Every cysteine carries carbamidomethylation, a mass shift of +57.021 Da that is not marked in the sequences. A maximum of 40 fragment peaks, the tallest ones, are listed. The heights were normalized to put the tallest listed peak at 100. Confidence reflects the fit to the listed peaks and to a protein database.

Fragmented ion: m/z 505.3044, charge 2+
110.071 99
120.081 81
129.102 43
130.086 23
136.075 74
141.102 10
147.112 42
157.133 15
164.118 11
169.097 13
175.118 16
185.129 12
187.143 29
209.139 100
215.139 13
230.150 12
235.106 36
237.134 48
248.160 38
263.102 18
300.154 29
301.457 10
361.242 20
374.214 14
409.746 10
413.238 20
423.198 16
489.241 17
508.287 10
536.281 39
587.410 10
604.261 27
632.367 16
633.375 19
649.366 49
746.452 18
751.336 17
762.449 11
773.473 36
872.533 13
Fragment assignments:
147.112 y1
248.160 y2
361.242 y3
587.410 y5
773.473 y7
872.533 y8
237.134 b2
423.198 b4
536.281 b5
649.366 b6
762.449 b7
129.102 y1-H2O
130.086 y1-NH3
230.150 y2-H2O
209.139 a2
508.287 a5
187.143 LT-CO internal
215.139 LT internal
300.154 ADL internal
413.238 ADLL internal
110.071 immonium H
Sequences that fit:
- HVADLLLTK: firm, 99%
PTMs: none | Calculated monoisotopic mass: 1008.5968 Da | Backbone bonds with an ion: 7 of 8 | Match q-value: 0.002 | Measured neutral mass: 1008.594 Da | Specificity: one end was not made by the enzyme

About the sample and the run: Species sampled: Sus scrofa domesticus. Digestion of the proteins employed trypsin. Acquired on Q Exactive HF with HCD.